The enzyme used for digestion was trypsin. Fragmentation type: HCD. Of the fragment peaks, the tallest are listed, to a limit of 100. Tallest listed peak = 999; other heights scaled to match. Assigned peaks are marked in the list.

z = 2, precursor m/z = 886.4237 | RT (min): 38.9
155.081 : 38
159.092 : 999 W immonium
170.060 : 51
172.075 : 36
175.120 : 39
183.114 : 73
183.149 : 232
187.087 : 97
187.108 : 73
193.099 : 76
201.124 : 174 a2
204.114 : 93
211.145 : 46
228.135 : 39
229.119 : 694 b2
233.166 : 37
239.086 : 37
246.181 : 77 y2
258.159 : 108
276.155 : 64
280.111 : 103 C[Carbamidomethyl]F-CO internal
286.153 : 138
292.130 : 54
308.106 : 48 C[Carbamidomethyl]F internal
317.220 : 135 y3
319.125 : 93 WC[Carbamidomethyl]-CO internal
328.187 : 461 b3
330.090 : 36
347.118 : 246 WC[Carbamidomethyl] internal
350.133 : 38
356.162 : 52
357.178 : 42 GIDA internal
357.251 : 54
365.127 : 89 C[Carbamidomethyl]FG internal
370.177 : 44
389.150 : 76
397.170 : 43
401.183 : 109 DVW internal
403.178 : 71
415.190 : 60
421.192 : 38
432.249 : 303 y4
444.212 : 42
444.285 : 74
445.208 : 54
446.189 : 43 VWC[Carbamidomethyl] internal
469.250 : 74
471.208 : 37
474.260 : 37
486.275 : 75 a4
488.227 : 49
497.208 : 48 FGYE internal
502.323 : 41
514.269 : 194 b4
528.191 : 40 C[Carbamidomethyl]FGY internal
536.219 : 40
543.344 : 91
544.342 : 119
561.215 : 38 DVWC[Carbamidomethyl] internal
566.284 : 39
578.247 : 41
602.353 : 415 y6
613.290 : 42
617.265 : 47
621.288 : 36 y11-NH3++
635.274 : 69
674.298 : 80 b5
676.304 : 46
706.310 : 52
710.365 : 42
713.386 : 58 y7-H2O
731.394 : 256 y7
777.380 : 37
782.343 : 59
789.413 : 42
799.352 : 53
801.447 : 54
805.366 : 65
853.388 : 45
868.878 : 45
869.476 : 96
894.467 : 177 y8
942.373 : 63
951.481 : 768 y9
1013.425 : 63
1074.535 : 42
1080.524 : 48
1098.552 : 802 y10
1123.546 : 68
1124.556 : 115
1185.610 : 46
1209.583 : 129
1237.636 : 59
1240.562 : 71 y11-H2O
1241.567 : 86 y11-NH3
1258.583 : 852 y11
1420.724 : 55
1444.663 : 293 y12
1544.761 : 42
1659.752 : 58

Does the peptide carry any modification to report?
Yes, the following: carbamidomethylation on C5.

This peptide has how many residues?
Residues: 15.

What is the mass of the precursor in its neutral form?
1770.833 Da, calculated as (m/z − 1.00728) × 2.

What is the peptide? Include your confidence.
IDVWC[Carbamidomethyl]FGYEGIDAVK 99%

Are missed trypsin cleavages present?
None.

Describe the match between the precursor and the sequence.
Calculated m/z 886.4216 implies an error of +2.3 ppm.

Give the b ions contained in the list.
b2, b3, b4 and b5.

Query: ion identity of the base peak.
The identity of the m/z 159.092 peak is W immonium: the immonium ion of tryptophan.